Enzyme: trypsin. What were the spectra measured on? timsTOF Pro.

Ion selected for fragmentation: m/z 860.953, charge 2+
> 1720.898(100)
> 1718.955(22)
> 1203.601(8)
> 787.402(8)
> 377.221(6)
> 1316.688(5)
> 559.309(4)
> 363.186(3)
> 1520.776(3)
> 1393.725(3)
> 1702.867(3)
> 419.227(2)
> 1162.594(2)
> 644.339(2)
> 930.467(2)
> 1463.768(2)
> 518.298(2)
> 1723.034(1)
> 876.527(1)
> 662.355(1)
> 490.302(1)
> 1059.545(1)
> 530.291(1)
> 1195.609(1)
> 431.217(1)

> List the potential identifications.
- VTGFLGSGSKPMPVSEK | 0.99

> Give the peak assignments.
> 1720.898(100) [precursor+]
> 1718.955(22) [?]
> 1203.601(8) [y12+]
> 787.402(8) [y7+]
> 377.221(6) [?]
> 1316.688(5) [y13+]
> 559.309(4) [y5+]
> 363.186(3) [y3+]
> 1520.776(3) [y15+]
> 1393.725(3) [?]
> 1702.867(3) [?]
> 419.227(2) [int(TGFL)]
> 1162.594(2) [b12+]
> 644.339(2) [b7-H2O+]
> 930.467(2) [?]
> 1463.768(2) [y14+]
> 518.298(2) [b5+]
> 1723.034(1) [?]
> 876.527(1) [?]
> 662.355(1) [b7+]
> 490.302(1) [a5+]
> 1059.545(1) [y10+]
> 530.291(1) [?]
> 1195.609(1) [?]
> 431.217(1) [?]

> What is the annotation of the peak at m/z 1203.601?
m/z 1203.601, ion y12+, the last 12 residues (GSGSKPMPVSEK), charge 1+.

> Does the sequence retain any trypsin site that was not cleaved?
No site was missed.

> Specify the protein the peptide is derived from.
Transcription termination/antitermination protein NusG (nusG, A0A0H3CCY8), residues 93 to 109.

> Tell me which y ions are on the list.
y3, y5, y7, y10, y12, y13, y14 and y15.